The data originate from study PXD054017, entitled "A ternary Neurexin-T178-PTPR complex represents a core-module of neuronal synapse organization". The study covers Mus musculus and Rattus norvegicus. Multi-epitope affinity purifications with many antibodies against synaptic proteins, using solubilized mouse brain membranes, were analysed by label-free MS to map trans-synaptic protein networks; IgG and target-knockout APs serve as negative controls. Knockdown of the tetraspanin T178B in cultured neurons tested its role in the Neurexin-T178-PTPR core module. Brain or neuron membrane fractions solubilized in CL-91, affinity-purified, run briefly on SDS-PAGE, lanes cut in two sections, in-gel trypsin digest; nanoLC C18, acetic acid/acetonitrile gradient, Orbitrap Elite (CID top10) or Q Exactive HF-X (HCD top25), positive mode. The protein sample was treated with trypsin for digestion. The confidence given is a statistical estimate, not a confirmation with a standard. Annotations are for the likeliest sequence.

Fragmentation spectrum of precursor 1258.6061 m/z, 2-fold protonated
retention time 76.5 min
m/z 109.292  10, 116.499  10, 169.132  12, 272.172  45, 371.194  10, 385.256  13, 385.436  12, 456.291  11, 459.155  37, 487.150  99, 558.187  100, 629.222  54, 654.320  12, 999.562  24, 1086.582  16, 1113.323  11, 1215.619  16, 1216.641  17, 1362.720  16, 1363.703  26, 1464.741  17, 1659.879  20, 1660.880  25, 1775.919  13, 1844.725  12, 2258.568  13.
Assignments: 272.172: y2 +PR | 385.256: y3 +L | 456.291: y4 +A | 999.562: y9 | 1086.582: y10 +S | 1362.720: y12 +FE | 1659.879: y15 +PVT | 487.150: b4 | 558.187: b5 +A | 629.222: b6 +A | 459.155: a4 | 371.194: internal AALD | 1660.880: y15 isotope
Peptide call: C[Pyro-carbamidomethyl]EDVAALDPVTFESPEAFVALPR - moderate
Observed mass: 2515.198 Da